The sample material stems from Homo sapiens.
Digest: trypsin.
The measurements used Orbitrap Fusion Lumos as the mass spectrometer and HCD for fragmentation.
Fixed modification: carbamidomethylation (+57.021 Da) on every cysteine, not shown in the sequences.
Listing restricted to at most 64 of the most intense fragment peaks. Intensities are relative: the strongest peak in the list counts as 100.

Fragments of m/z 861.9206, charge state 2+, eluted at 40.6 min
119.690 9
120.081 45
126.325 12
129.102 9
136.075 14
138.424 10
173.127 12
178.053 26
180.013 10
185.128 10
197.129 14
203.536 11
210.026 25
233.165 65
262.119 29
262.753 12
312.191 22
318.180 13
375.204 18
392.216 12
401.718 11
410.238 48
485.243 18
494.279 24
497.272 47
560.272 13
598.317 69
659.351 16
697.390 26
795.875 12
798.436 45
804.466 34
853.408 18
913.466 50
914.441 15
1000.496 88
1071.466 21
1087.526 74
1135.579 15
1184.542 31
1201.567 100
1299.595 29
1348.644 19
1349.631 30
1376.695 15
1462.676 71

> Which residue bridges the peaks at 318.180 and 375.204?
The residue mass of glycine (G) is 57.021, which matches the gap of 57.024.

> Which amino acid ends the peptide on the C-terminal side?
Arginine (R).

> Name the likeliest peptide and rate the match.
- LFGGFNSSDTVTSPQR[Label:13C(6)15N(4)] 0.99

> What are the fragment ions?
1201.567  y11
1000.496  y9
1087.526  y10
1462.676  y14
598.317  y5
233.165  a2
913.466  y8
410.238  y3
497.272  y4
120.081  imm(F)
798.436  y7
1184.542  y11-NH3
262.119  internal FN
697.390  y6
1348.644  y12
375.204  b4
853.408  precursor-NH3²⁺
318.180  b3
185.128  y1

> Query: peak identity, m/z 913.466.
m/z 913.466 is assigned as y8, that is, the last 8 residues (DTVTSPQR), charge 1+.

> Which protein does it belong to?
Proto-oncogene tyrosine-protein kinase Src (SRC, P12931), residues 63 to 78.

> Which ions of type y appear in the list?
y1, y3, y4, y5, y6, y7, y8, y9, y10, y11, y12 and y14.

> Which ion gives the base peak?
m/z 1201.567 represents y11, namely the last 11 residues (NSSDTVTSPQR), charge 1+.